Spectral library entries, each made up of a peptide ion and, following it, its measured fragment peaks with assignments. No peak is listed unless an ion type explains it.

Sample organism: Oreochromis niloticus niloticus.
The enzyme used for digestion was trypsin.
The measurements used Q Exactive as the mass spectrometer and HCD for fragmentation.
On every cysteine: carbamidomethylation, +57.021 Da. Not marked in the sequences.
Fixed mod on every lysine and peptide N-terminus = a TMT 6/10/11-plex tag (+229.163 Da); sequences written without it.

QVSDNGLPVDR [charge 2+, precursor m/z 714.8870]
101.072 4 imm(Q)
112.087 6 imm(R-NH3)
158.093 12 y1-NH3
175.120 94 y1
230.171 100 cleaved tag
273.120 5 y2-NH3
312.156 12 int PVD
330.235 16 a1
358.229 31 b1
457.299 13 b2
469.241 12 y4-NH3
486.269 7 y4
659.358 26 b4
706.372 4 precursor-NH3 2+
706.878 4 precursor-NH3 2+ iso1
752.405 4 y7-H2O
770.416 23 y7
830.422 19 b6
915.510 11 a7
943.507 16 b7
972.473 5 y9
Conf.: almost certain

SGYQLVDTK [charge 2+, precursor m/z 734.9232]
101.071 3 imm(Q)
136.076 4 imm(Y)
230.170 100 cleaved tag
289.207 7 a1
317.202 16 b1
346.228 3 a2
349.150 3 int GYQ
374.223 11 b2
376.275 18 y1
477.323 64 y2
509.292 15 a3
537.287 16 b3
592.350 21 y3
637.351 8 a4
665.345 29 b4
691.419 14 y4
725.919 7 precursor-H2O 2+
750.436 6 a5
778.429 21 b5
804.502 11 y5
849.505 4 a6
877.498 11 b6
915.536 3 y6-NH3
932.561 5 y6
992.524 31 b7
1152.648 5 y8
Conf.: almost certain

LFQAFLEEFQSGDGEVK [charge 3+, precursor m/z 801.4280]
101.071 11 imm(Q)
102.055 12 imm(E)
120.081 100 imm(F)
187.071 3 int GE
198.087 3 int QS-H2O
215.139 5 int LE-CO
216.098 3 int QS
230.170 29 cleaved tag
241.081 4 int EE-H2O
243.133 11 int LE
259.092 8 int EE
276.134 6 int FQ
315.259 3 a1
343.254 8 b1
372.176 2 int LEE
376.275 42 y1
475.343 21 y2
490.322 6 b2
604.385 4 y3
618.380 10 b3
661.408 18 y4
689.418 29 b4
776.433 6 y5
808.497 4 a5
833.455 11 y6
836.486 31 b5
902.471 3 y7-H2O
920.489 17 y7
949.571 12 b6
1031.519 4 y8-NH3
1048.544 3 y8
1078.613 10 b7
1207.656 8 b8
Conf.: almost certain

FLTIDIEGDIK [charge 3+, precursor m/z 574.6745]
102.055 17 imm(E)
120.081 26 imm(F)
187.144 3 int LT-CO
201.123 26 int ID-CO
215.139 5 int LT
229.118 14 int ID
230.170 54 cleaved tag
243.133 4 int IE
284.087 5 int EGD-H2O
302.098 3 int EGD
330.164 3 int TID
349.243 9 a1
359.249 3 y1-NH3
376.275 100 y1
377.238 33 b1
462.329 4 a2
489.359 42 y2
490.323 21 b2
563.375 3 a3
591.370 36 b3
604.386 11 y3
661.408 39 y4
686.442 3 b4-H2O
704.455 10 b4
772.443 5 y5-H2O
790.450 13 y5
819.481 100 b5
932.565 8 b6
1233.654 3 b9
Conf.: almost certain